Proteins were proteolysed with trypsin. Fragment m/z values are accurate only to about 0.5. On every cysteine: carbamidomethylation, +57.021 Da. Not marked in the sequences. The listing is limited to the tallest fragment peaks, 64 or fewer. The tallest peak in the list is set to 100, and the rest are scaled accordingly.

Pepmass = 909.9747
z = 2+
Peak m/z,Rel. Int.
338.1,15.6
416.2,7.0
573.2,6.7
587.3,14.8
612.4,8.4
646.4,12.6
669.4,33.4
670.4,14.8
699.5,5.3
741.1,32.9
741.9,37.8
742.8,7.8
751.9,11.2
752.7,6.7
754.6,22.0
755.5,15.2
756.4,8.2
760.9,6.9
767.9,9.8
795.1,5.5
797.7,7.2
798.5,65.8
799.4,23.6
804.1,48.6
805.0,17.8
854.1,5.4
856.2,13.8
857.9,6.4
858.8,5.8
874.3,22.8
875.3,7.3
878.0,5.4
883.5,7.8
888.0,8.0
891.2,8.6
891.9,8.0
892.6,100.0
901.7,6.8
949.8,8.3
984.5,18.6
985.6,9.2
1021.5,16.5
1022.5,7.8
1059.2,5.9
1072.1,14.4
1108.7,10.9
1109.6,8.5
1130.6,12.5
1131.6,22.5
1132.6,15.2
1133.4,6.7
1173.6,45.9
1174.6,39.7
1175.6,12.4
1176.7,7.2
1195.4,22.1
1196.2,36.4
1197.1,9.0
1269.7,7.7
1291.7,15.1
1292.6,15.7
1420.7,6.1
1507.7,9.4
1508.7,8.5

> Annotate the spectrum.
* 416.2 = y_3 +LKR
* 612.4 = y_5 +PV
* 669.4 = y_6 +G
* 798.5 = y_7 +E
* 984.5 = y_9 +AD
* 1131.6 = y_10 +F
* 1291.7 = y_11 +C
* 646.4 = y_11(2+)
* 1420.7 = y_12 +E
* 1507.7 = y_13 +S
* 754.6 = y_13(2+)
* 804.1 = y_14(2+) +V
* 1021.5 = b_9
* 799.4 = y_7 M+1
* 985.6 = y_9 M+1
* 1022.5 = b_9 M+1
* 1132.6 = y_10 M+1
* 1508.7 = y_13 M+1

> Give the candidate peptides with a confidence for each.
LVVSECFADEGPVLKR, 0.99

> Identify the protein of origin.
Large ribosomal subunit protein uL22c (ERY2, Q84U21), residues 132 to 147.

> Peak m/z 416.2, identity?
Ion: y_3. m/z: 416.2. Corresponds to the last 3 residues (LKR), charge 1+.